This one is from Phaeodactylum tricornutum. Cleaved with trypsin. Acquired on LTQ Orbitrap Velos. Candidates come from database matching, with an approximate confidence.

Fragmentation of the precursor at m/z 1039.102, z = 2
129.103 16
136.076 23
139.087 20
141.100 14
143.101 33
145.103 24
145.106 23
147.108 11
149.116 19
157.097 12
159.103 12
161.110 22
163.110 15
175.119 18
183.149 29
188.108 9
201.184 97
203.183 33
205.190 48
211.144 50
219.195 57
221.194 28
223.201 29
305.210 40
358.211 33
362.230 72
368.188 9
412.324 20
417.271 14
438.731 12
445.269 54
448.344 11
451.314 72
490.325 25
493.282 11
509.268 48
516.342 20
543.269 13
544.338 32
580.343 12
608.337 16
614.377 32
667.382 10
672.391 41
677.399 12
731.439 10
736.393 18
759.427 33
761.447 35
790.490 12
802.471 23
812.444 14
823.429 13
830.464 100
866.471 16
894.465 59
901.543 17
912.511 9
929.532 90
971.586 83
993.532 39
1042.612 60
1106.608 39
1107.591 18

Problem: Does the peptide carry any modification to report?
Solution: Yes. On the peptide: an iTRAQ 8-plex tag on the N-terminus, oxidation on M2 and an iTRAQ 8-plex tag on K13.

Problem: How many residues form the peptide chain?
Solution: Peptide length = 13 residues.

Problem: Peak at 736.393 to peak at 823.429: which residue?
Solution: Difference 87.036, in line with serine (S) (residue mass 87.032).

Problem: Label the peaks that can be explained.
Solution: 451.314 y(1), 614.377 y(2), 761.447 y(3), 971.586 y(5), 362.230 b(1), 509.268 b(2), 608.337 b(3), 736.393 b(4), 823.429 b(5), 894.465 b(6), 993.532 b(7), 1106.608 b(8), 445.269 b(2)-CH4SO, 544.338 b(3)-CH4SO, 672.391 b(4)-CH4SO, 759.427 b(5)-CH4SO, 830.464 b(6)-CH4SO, 929.532 b(7)-CH4SO, 1042.612 b(8)-CH4SO, 580.343 a(3), 866.471 a(6), 358.211 PLF internal, 136.076 imm(Y), 305.210 whole tag

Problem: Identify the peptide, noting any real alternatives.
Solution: (+304.21)-GM(+15.99)VQSAVLPLFYK(+304.21)
ID confidence: confident, 99%

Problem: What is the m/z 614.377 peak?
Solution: At m/z 614.377 the ion is y(2), which denotes the last 2 residues (YK), charge 1+.